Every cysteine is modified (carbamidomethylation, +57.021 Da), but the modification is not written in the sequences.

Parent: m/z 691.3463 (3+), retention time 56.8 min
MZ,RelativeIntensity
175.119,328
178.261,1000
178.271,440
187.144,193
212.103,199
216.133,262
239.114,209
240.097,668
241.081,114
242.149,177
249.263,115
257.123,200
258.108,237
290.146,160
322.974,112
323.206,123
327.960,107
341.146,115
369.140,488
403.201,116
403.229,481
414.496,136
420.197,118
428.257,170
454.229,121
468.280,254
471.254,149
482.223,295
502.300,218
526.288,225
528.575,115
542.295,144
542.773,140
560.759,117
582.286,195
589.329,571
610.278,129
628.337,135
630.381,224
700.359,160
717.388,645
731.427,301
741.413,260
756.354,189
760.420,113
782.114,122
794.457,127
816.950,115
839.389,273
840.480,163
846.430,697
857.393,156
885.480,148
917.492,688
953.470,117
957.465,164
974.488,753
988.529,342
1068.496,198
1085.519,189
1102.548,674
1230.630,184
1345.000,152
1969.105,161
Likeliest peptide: EQELQQTLQQEQSVLDR (99%)
Elemental formula: C85H142N26O34
Calculated mass: 2071.0182 Da
Precursor mass error: -0.5 ppm
Intensity explained: 50%
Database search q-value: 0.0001
Peak labels: y1 (175.12), b2-H2O (240.10), b2-NH3 (241.08), int. LQ (242.15), int. QQ (257.12), b2 (258.11), y2 (290.15), b3-H2O (369.14), y3 (403.23), int. LQQT (471.25), b4-H2O (482.22), y4 (502.30), y9-H2O²⁺ (542.77), y5 (589.33), b5-H2O (610.28), y6-NH3 (700.36), y6 (717.39), b6 (756.35), b7-H2O (839.39), y7 (846.43), b7 (857.39), y8-NH3 (957.47), y8 (974.49), y9-NH3 (1085.52), y9 (1102.55)

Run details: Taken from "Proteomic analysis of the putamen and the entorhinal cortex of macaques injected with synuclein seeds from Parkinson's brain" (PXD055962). Experimental condition: organism: Papio (baboon). Peptides were produced with trypsin as the protease. How were the spectra acquired? On Orbitrap Fusion Lumos, using HCD.